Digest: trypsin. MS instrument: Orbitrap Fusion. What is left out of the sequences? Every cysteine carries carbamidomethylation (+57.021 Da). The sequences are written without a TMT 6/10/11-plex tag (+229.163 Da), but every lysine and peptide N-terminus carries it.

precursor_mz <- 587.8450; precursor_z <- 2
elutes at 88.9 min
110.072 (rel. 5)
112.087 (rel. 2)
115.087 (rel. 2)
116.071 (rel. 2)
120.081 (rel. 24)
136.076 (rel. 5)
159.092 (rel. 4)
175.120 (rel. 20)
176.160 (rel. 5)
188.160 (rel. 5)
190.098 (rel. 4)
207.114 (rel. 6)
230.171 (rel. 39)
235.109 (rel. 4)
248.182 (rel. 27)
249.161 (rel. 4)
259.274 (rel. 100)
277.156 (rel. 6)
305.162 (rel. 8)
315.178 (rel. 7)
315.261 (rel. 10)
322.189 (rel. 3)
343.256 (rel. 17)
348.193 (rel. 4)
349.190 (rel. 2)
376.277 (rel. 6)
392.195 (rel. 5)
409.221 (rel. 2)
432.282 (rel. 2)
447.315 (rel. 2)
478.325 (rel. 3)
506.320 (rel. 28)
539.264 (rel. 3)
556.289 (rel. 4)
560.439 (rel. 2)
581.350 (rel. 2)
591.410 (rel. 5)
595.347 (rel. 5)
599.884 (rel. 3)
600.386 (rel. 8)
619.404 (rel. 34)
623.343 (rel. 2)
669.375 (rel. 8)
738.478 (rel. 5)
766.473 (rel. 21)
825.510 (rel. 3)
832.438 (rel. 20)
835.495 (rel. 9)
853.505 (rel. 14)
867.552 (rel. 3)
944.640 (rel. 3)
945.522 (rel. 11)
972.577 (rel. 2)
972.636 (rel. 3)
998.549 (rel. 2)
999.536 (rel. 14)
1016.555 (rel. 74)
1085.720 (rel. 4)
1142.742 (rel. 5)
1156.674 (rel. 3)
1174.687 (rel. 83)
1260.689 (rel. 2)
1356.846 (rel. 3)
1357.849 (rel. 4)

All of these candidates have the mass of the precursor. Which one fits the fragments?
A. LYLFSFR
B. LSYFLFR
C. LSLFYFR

LYLFSFR (A).

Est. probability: 99%
Peak annotations: prec = 1174.69 | tag ion = 230.17 | b(3) = 619.40 | b(2) = 506.32 | imm. F = 120.08 | b(4) = 766.47 | y(6) = 832.44 | y(1) = 175.12 | b(1) = 343.26 | b(5) = 853.51 | a(1) = 315.26 | b(5)-H2O = 835.50 | y(5) = 669.38 | y(2)-NH3 = 305.16 | a(4) = 738.48 | imm. Y = 136.08 | a(3) = 591.41 | y(3)-NH3 = 392.20 | y(4) = 556.29 | int(LFS) = 348.19 | y(4)-NH3 = 539.26 | a(5) = 825.51 | a(2) = 478.33 | y(2) = 322.19 | y(3) = 409.22 | imm. R-NH3 = 112.09